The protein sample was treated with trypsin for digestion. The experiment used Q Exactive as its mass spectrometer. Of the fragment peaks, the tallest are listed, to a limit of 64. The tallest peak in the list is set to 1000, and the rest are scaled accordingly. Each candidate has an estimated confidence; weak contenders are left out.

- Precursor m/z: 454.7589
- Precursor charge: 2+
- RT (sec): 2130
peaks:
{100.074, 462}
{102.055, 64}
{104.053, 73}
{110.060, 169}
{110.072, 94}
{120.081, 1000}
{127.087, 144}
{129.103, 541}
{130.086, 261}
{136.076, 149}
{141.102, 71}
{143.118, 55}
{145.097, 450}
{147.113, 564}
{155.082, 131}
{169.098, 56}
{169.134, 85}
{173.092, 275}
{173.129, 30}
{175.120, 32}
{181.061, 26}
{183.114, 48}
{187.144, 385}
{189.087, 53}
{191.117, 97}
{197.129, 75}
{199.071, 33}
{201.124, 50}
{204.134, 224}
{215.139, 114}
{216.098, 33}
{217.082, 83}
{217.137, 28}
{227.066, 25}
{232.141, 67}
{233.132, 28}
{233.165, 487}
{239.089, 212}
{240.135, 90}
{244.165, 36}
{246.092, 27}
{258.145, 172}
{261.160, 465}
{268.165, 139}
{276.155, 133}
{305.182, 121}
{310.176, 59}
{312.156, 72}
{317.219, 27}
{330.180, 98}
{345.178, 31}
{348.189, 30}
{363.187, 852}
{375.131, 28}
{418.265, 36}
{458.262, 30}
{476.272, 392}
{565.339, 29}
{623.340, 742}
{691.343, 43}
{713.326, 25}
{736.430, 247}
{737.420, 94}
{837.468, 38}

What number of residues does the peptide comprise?
Length: 8 residues.

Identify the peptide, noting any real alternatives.
ATLFISEK (0.99)

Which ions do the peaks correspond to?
{"immonium E": 102.055, "immonium F": 120.081, "y1-H2O": 129.103, "y1-NH3": 130.086, "a2": 145.097, "y1": 147.113, "b2-H2O": 155.082, "b2": 173.092, "IS-CO internal": 173.129, "IS-H2O internal": 183.114, "TL-CO internal": 187.144, "SE-CO internal": 189.087, "TL-H2O internal": 197.129, "SE-H2O internal": 199.071, "IS internal": 201.124, "TL internal": 215.139, "SE internal": 217.082, "LF-CO internal": 233.165, "y2-H2O": 258.145, "LF internal": 261.160, "b3-H2O": 268.165, "y2": 276.155, "y3-H2O": 345.178, "y3": 363.187, "y4-H2O": 458.262, "y4": 476.272, "y5": 623.340, "y6": 736.430, "y7": 837.468}